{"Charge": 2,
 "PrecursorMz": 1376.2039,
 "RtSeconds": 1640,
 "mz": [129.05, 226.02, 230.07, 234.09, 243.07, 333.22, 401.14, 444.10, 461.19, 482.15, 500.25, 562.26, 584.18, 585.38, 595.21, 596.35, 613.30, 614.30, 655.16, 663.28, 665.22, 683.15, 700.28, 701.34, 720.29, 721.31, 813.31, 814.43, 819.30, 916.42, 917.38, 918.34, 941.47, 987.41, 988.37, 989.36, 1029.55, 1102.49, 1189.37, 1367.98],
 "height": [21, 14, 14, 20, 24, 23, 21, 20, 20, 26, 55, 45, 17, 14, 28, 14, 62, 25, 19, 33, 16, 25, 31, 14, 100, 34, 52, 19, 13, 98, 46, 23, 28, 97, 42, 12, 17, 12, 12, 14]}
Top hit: NKGTVISLQSFLC(cam)NSDAPVGTTQVSK (99%)
PTMs: carbamidomethylation on C13; Formula: C117H195N33O41S; Error: +0.9 ppm; Intensity explained: 86%; Bond coverage: 17 of 25; Protein match: Eukaryotic initiation factor 4B (eIF4B, Q7PLL3); Protein positions: 11-36
Peak identities: 129.05 y1-H2O, 226.02 b2-NH3, 234.09 y2, 243.07 b2, 333.22 y3, 401.14 b4, 444.10 y4-NH3, 461.19 y4, 482.15 b5-H2O, 500.25 b5, 562.26 y5, 595.21 b6-H2O, 613.30 b6, 614.30 b6 13C, 663.28 y6, 683.15 b7-NH3, 700.28 b7, 701.34 b7 13C, 720.29 y7, 721.31 y7 13C, 813.31 b8, 814.43 b8 13C, 819.30 y8, 916.42 y9, 917.38 y9 13C, 941.47 b9, 987.41 y10, 988.37 y10 13C, 1102.49 y11

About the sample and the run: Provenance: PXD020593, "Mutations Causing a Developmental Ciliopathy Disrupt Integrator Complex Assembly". Species listed for the study: Drosophila melanogaster and Homo sapiens. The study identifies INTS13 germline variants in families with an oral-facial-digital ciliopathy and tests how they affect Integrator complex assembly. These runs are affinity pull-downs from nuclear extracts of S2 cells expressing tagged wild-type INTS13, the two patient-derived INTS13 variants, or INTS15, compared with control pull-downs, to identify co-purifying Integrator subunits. Sample details: strain: S2. Protein digestion was performed with trypsin. MS/MS acquired on Orbitrap Fusion. Fragments were measured at unit resolution, so match them within 0.5 m/z.